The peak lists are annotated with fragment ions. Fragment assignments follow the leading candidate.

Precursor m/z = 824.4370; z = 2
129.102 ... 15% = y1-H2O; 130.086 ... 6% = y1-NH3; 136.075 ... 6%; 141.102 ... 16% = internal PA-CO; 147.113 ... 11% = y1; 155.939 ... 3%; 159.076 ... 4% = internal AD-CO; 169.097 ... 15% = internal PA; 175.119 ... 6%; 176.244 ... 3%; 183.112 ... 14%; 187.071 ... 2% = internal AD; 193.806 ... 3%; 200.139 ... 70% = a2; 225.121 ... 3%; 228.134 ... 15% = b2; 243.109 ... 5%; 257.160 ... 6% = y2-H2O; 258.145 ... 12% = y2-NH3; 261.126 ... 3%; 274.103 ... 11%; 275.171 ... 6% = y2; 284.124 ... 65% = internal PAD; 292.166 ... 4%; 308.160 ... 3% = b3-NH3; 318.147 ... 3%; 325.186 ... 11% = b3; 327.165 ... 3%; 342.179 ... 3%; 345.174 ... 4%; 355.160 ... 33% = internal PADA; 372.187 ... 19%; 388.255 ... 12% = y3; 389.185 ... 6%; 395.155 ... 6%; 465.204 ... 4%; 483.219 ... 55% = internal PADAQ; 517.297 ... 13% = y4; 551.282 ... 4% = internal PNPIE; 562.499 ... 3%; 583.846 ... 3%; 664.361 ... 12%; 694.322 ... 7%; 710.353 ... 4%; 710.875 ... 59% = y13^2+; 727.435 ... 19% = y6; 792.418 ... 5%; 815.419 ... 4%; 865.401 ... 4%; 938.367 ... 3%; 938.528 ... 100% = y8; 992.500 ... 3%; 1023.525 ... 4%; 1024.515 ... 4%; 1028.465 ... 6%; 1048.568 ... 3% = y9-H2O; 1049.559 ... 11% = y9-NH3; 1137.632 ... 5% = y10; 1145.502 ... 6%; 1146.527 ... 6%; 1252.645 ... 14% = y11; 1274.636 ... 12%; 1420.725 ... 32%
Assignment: NLPADAQPNPIEIQK (confidence 0.99)
Modifications: none; Chemical formula: C72H118N20O24; Monoisotopic mass: 1646.8628 Da; Precursor mass error: -2.0 ppm; Protein: Uncharacterized protein (TRIADDRAFT_56411, B3RY22); Location: 63-77

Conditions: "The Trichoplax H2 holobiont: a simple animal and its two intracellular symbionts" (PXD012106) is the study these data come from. The sample is from Trichoplax sp. H2. Sample conditions: material: whole animals. Enzymatic digestion was performed using trypsin. Fragmentation: HCD; instrument: Q Exactive.